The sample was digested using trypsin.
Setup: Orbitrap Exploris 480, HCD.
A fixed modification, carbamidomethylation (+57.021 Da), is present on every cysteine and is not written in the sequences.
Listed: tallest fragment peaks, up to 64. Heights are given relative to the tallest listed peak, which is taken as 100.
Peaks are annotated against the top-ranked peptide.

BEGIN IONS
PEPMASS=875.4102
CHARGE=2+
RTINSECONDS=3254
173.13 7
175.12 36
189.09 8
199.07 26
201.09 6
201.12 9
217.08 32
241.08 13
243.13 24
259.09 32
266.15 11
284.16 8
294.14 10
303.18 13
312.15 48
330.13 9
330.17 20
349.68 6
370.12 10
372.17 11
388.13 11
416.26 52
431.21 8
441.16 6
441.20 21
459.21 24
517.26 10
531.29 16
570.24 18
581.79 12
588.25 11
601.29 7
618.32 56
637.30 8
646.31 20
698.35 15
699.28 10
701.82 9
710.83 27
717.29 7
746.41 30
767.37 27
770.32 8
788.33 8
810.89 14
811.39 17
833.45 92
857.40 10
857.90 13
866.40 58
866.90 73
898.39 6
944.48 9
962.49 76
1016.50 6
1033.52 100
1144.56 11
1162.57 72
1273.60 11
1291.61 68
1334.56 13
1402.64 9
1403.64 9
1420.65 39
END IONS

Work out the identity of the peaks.
y1 175.12
y2 303.18
y3 416.26
y4 531.29
y5 618.32
y6 746.41
y7 833.45
y8 962.49
y9 1033.52
y9++ 517.26
y10 1162.57
y10++ 581.79
y11 1291.61
y11++ 646.31
y12 1420.65
y12++ 710.83
y13++ 767.37
y14++ 810.89
b2 217.08
b3 330.17
b4 459.21
b5 588.25
b6 717.29
b7 788.33
b12 1334.56
y5-NH3 601.29
y8-H2O 944.48
y9-NH3 1016.50
y10-H2O 1144.56
y11-H2O 1273.60
y11-H2O++ 637.30
y12-H2O 1402.64
y12-H2O++ 701.82
b2-H2O 199.07
b3-H2O 312.15
b4-H2O 441.20
b5-H2O 570.24
b6-H2O 699.28
b7-H2O 770.32
a2 189.09
a4 431.21
parent-H2O++ 866.40
internal SL-CO 173.13
internal EA 201.09
internal SL 201.12
internal EE-H2O 241.08
internal LE 243.13
internal EE 259.09
internal EEA 330.13
internal EEE-H2O 370.12
internal LEE 372.17
internal EEE 388.13
y14++ isotope 811.39
parent-H2O++ isotope 866.90
y12-H2O isotope 1403.64

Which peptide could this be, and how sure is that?
ESLEEEAESKSDLQR
How sure: 99%